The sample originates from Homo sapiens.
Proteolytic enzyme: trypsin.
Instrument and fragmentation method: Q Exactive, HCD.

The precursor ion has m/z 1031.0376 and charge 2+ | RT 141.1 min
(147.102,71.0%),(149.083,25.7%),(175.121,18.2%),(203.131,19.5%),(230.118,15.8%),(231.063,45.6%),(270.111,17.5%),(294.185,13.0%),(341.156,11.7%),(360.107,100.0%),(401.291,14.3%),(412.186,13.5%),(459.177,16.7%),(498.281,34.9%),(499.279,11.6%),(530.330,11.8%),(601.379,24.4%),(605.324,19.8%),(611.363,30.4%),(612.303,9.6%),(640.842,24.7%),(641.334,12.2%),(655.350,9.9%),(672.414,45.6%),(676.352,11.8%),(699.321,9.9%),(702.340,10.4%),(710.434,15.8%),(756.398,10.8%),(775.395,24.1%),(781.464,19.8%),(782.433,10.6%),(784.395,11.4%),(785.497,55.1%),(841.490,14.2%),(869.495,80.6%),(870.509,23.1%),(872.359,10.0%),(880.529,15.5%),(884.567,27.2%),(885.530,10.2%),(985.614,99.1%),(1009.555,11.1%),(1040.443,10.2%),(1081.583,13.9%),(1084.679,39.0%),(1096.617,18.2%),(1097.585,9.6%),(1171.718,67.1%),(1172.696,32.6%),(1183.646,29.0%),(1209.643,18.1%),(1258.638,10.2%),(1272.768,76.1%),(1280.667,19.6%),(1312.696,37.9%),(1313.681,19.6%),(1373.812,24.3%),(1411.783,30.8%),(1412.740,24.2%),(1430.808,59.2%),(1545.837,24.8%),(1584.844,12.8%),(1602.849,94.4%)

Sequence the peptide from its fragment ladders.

The precursor m/z of 1031.0376 at charge 2+ translates to a neutral mass of 2060.061 Da.

y ions in order from the C-terminus, measured from water plus a proton (19.018):
y1 175.121: +156.103 = R
y3 401.291: +226.170 = a mass that would fit L/I + L/I
y4 530.330: +129.039 = E
y5 601.379: +71.049 = A
y6 672.414: +71.035 = A
y7 785.497: +113.083 = L/I
y8 884.567: +99.070 = V
y9 985.614: +101.047 = T
y10 1084.679: +99.065 = V
y11 1171.718: +87.039 = S
y12 1272.768: +101.050 = T
y13 1373.812: +101.044 = T
MH+ - last y ion: 687.26 = residues left unassigned

Reading the b ions from the N-terminus, with a proton (1.007) as the start:
b2 231.063: +230.056 = a mass that would fit D + D
b3 360.107: +129.044 = E
b4 459.177: +99.070 = V

Joining the ladders at b 459.177 and y 1373.812: 229.09 = a gap (could be D + N, in either order)

Reading, N- to C-terminus: [gap 230.056]EV[gap 229.09]TTSVTVLAAE[gap 226.170]R (unresolved stretches are given as masses). L stands for leucine or isoleucine, which have the same mass.

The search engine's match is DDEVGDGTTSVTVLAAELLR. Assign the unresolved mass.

DD accounts for the 230.056 gap (calc. 230.054).
GDG accounts for the 229.09 gap (calc. 229.070).
LL accounts for the 226.170 gap (calc. 226.168).
Peptide mass: 2060.027 Da (calculated).

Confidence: 0.99
Marked peaks:
y1: 175.121
b2: 231.063
b3: 360.107
y3: 401.291
b4: 459.177
y4: 530.330
y5: 601.379
y6: 672.414
y7: 785.497
y8: 884.567
y9: 985.614
y10: 1084.679
y11: 1171.718
y12: 1272.768
y13: 1373.812